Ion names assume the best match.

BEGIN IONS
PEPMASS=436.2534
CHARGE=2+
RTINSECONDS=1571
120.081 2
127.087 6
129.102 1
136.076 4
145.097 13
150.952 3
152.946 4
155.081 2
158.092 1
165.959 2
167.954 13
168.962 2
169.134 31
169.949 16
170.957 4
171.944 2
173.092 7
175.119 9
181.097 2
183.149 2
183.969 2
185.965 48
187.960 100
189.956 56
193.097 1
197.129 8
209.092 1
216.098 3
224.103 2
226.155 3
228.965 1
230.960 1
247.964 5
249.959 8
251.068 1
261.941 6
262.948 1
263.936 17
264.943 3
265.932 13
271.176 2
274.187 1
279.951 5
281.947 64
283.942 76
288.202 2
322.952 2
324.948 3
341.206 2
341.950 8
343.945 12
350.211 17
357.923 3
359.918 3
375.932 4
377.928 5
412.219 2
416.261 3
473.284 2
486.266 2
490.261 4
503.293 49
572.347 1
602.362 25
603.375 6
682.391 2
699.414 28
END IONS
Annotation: y1 +R (175.12); y2 +I (288.20); y3 +Q (416.26); y4 +S (503.29); y5 +V (602.36); y6 +P (699.41); y6++ (350.21); b2 +AT (173.09); y1-NH3 (158.09); y2-NH3 (271.18); y4-NH3 (486.27); y6-NH3 (682.39); y6-H2O++ (341.21); b2-H2O (155.08); a2 (145.10); internal PVSQ (412.22)
Candidate peptides:
* ATPVSQIR (99%)
Mods: none; Formula: C37H66N12O12; Precursor error: -0.1 ppm; Matched intensity: 22%; Backbone bonds with an ion: 6 of 7; Taxon: Echinicola pacifica; Neutral mass: 870.492 Da

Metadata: Protease: trypsin.